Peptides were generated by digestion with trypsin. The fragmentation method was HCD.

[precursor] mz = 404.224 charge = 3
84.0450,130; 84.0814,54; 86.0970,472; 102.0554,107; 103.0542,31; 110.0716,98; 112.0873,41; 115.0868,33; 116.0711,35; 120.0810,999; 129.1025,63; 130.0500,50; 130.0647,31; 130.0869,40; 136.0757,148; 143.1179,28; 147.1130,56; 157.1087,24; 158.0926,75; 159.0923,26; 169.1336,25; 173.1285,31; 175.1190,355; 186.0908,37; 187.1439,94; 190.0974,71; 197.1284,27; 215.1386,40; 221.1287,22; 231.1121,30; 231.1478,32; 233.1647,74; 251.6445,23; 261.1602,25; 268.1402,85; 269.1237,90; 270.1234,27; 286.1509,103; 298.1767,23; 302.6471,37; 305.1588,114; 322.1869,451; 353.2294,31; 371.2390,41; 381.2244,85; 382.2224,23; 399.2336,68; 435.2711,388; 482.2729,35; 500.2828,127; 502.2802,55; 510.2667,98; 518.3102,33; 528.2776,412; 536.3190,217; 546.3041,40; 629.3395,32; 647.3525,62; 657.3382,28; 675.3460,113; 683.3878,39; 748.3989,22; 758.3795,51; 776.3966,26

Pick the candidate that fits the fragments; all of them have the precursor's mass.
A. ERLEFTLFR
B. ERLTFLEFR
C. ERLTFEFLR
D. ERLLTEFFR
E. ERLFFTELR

A fits best.

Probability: 99%
Matched peaks:
imm E-H2O: 84.0450
imm L/I: 86.0970
a1: 102.0554
imm R-NH3: 112.0873
imm F: 120.0810
y1-H2O: 157.1087
y1-NH3: 158.0926
y1: 175.1190
int TL-CO: 187.1439
int TL-H2O: 197.1284
int TL: 215.1386
int LF-CO: 233.1647
int LF: 261.1602
b2-H2O: 268.1402
b2-NH3: 269.1237
b2: 286.1509
y2-NH3: 305.1588
y2: 322.1869
a3: 371.2390
b3-H2O: 381.2244
b3: 399.2336
y3: 435.2711
a4: 500.2828
b4-H2O: 510.2667
y4-H2O: 518.3102
b4: 528.2776
y4: 536.3190
int RLEF: 546.3041
a5: 647.3525
b5-H2O: 657.3382
b5: 675.3460
y5: 683.3878
a6: 748.3989
b6-H2O: 758.3795
b6: 776.3966